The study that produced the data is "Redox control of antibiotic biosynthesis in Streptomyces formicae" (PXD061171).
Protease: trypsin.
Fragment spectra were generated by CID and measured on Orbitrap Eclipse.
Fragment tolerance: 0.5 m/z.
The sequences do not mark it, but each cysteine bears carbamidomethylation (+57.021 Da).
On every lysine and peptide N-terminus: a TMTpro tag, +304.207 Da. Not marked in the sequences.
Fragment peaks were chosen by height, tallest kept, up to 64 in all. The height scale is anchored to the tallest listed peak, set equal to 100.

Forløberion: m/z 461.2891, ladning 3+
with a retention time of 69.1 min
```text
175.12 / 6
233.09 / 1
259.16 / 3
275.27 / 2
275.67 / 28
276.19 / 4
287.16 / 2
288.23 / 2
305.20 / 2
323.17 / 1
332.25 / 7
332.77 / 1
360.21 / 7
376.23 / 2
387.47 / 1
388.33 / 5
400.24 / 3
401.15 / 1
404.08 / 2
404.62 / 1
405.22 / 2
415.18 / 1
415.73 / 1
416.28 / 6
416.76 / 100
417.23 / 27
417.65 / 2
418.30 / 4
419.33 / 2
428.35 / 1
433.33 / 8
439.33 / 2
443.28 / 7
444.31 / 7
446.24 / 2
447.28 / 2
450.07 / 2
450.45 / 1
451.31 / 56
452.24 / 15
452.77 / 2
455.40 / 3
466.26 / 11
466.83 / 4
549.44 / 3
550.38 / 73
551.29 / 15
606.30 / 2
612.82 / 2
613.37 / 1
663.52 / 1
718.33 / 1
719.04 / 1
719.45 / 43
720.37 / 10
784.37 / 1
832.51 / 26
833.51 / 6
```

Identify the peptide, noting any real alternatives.
ADDLIVK
Conf.: confident

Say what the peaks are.
y1+: 451.31
y2+: 550.38
y2++: 275.67
y3++: 332.25
b4+: 719.45
b4++: 360.21
b5+: 832.51
b5++: 416.76
b6++: 466.26
y1-H2O+: 433.33
p-H2O+++: 455.40
y1+ 13C: 452.24
y2+ 13C: 551.29
b4+ 13C: 720.37
b5+ 13C: 833.51

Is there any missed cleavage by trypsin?
None present.

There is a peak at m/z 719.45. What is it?
m/z 719.45 is due to b4+, that is, the first 4 residues (ADDL), charge 1+.